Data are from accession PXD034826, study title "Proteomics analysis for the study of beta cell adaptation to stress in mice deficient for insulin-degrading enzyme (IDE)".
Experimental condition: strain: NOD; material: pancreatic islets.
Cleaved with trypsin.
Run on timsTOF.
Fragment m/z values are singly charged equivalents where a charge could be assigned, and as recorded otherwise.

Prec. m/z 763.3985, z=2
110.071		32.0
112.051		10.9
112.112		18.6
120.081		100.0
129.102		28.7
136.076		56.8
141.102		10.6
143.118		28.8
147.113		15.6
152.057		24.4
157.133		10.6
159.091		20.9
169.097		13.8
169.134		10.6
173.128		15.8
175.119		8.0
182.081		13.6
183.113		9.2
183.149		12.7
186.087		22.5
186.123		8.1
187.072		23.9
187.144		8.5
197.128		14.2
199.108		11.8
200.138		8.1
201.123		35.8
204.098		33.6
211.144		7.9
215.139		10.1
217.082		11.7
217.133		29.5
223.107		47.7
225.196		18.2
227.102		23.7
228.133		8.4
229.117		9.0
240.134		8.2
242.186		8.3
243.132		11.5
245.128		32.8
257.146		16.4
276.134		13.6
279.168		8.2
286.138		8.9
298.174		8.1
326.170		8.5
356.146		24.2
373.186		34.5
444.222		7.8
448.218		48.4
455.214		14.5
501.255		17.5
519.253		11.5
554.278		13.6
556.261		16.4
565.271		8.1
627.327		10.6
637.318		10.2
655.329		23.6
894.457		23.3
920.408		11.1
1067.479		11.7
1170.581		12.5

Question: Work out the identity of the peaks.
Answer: {"y_2+": 204.098, "y_4+": 448.218, "y_5+": 519.253, "b_2+": 199.108, "b_3+": 298.174, "b_5+": 556.261, "b_6+": 655.329, "b_9+": 894.457, "y_2-H2O+": 186.087, "y_2-NH3+": 187.072, "b_6-H2O+": 637.318, "internal PAA": 240.134, "internal PVE": 326.170, "internal PFQ": 373.186, "internal APFQ": 444.222, "internal PVEE": 455.214, "internal PVEEV": 554.278, "immonium F": 120.081}

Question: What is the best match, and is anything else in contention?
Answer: TPVEEVPAAIAPFQG
Estimated probability: 0.99